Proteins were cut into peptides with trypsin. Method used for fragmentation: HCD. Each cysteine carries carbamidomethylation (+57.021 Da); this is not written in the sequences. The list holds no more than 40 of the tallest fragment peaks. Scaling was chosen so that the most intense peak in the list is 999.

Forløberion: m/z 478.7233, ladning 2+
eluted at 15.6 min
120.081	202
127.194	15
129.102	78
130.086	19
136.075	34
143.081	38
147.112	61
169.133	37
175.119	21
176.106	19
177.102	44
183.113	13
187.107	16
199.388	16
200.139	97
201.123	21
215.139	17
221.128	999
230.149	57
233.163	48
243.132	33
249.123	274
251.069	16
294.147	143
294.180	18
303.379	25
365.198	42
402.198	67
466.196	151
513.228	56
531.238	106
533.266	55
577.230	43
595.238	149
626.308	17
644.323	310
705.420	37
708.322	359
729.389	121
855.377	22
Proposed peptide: TFLEGDM[Oxidation]K
Confidence: firm
Other candidates: none found
Mods: oxidation on M7
Formula: C41H65N9O15S
Mass error: -0.0 ppm
Intensity explained: 79%
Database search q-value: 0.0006
Labelled peaks: {"y1": 147.112, "y2": 294.147, "y4": 466.196, "y5": 595.238, "y6": 708.322, "b2": 249.123, "y1-H2O": 129.102, "y1-NH3": 130.086, "y2-CH4SO": 230.149, "y4-CH4SO": 402.198, "y5-CH4SO": 531.238, "y5-H2O": 577.230, "y6-CH4SO": 644.323, "a2": 221.128, "int LE-CO": 215.139, "int LE": 243.132, "imm. F": 120.081}